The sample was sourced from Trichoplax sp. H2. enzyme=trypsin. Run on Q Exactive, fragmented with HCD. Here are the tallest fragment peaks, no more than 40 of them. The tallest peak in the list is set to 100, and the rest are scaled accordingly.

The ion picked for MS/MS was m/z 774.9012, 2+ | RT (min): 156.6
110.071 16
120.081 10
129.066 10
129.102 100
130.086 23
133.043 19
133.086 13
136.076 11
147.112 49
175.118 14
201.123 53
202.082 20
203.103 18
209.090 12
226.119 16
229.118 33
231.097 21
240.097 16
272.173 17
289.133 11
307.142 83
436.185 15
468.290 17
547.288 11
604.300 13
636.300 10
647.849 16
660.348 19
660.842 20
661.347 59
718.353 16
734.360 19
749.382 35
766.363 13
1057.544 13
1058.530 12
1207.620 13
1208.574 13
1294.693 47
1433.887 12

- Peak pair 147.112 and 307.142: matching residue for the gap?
  For a gap of 160.030, the match is cysteine (C) with carbamidomethylation, with residue mass 160.031.

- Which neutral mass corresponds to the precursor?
  1547.788 Da, the result of (m/z minus 1.00728) times 2.

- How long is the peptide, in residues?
  Residues: 13.

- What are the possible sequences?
  IDLDTNKLSIEC[+57.0215]K
Reliability: 99%

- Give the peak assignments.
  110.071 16 unassigned
120.081 10 unassigned
129.066 10 unassigned
129.102 100 y1-18
130.086 23 y1-17
133.043 19 Imm-C(cam)
133.086 13 unassigned
136.076 11 unassigned
147.112 49 y1
175.118 14 unassigned
201.123 53 a2
202.082 20 unassigned
203.103 18 unassigned
209.090 12 unassigned
226.119 16 unassigned
229.118 33 b2
231.097 21 unassigned
240.097 16 unassigned
272.173 17 unassigned
289.133 11 y2-18
307.142 83 y2
436.185 15 y3
468.290 17 unassigned
547.288 11 unassigned
604.300 13 y10^2+
636.300 10 y5
647.849 16 unassigned
660.348 19 unassigned
660.842 20 y11^2+
661.347 59 unassigned
718.353 16 y12^2+
734.360 19 unassigned
749.382 35 y6
766.363 13 unassigned
1057.544 13 unassigned
1058.530 12 unassigned
1207.620 13 unassigned
1208.574 13 unassigned
1294.693 47 unassigned
1433.887 12 unassigned